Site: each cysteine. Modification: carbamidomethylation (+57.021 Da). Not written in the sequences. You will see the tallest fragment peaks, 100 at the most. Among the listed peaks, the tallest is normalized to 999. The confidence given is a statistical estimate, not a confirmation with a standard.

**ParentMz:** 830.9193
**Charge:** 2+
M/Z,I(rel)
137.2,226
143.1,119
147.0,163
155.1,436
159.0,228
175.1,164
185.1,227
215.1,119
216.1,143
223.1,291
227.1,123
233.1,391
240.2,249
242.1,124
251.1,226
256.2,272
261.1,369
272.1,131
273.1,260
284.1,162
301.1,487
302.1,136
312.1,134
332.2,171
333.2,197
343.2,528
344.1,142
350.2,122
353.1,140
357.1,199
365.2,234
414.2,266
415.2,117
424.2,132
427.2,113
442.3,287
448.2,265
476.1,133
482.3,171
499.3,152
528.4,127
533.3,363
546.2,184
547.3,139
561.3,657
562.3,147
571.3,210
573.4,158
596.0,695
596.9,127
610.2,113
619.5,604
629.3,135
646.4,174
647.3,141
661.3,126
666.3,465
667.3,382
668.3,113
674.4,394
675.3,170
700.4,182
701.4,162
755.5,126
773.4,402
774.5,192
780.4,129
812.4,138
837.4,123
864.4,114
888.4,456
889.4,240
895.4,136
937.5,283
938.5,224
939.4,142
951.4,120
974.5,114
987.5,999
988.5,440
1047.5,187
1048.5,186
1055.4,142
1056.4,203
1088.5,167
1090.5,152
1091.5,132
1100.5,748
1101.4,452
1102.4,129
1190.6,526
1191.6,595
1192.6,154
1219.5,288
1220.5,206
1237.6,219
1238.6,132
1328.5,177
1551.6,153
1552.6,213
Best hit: LFYHIVDSDEVSTK(+8.01)
ID confidence: 0.99
Close rivals: -
Chemical formula: C69[13C]6H113N15[15N]2O25; Precursor error: +0.3 ppm; Bond coverage: 10 of 13; From protein: Structural maintenance of chromosomes protein 3 (SMC3, Q9UQE7); Residues: 558-571; Organism: Homo sapiens; Order not shown by the fragments: L1-F2, D7-D9
Peak annotations: {"155.1": "y1+", "233.1": "a2+", "256.2": "y2+", "261.1": "b2+", "343.2": "y3+", "424.2": "b3+", "442.3": "y4+", "561.3": "b4+", "562.3": "b4+ 13C", "571.3": "y5+", "619.5": "y11++", "646.4": "a5+", "674.4": "b5+", "675.3": "b5+ 13C", "755.5": "b6-H2O+", "773.4": "y7+ or b6+", "888.4": "y8+", "889.4": "y8+ 13C", "987.5": "y9+", "988.5": "y9+ 13C", "1090.5": "b9+", "1091.5": "b9+ 13C", "1100.5": "y10+", "1101.4": "y10+ 13C", "1219.5": "b10+", "1220.5": "b10+ 13C", "1237.6": "y11+", "1238.6": "y11+ 13C"}

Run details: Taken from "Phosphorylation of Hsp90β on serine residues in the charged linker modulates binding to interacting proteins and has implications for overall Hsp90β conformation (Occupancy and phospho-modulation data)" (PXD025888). Taxonomy: Homo sapiens. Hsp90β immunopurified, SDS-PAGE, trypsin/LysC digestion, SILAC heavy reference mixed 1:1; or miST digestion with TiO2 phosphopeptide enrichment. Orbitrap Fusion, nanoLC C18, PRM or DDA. Measured on Orbitrap Fusion. MS2 resolution: low (0.5 m/z tolerance).